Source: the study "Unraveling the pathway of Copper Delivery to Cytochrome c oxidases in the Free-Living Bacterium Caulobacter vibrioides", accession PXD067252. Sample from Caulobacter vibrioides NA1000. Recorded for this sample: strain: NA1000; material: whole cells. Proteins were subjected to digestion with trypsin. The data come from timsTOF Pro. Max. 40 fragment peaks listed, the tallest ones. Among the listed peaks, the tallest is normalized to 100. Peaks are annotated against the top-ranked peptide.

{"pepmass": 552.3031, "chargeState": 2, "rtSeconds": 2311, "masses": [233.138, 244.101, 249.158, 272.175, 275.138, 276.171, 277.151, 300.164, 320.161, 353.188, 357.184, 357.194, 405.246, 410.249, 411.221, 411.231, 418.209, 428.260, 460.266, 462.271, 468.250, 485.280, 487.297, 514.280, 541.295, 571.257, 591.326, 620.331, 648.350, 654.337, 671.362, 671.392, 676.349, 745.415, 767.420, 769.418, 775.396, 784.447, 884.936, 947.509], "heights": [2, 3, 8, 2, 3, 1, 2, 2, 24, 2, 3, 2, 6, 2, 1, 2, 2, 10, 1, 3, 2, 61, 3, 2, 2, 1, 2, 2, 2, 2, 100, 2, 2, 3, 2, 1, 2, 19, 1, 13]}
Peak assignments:
- b3, 320.161
- LWG internal, 357.194
- y4-18, 410.249
- y4-17, 411.231
- y4, 428.260
- y5, 485.280
- a6, 648.350
- y6-17, 654.337
- y6, 671.362
- b6, 676.349
- y7-17, 767.420
- y7, 784.447
- y8, 947.509
Candidate: GVYLWGPVGR
Certainty: very strong, 99%
Competing matches: none
Modified residues: none
Elemental formula: C53H78N14O12
Calculated monoisotopic mass: 1102.5924 Da
Precursor error: -0.6 ppm
Cleavages seen: 5 of 9
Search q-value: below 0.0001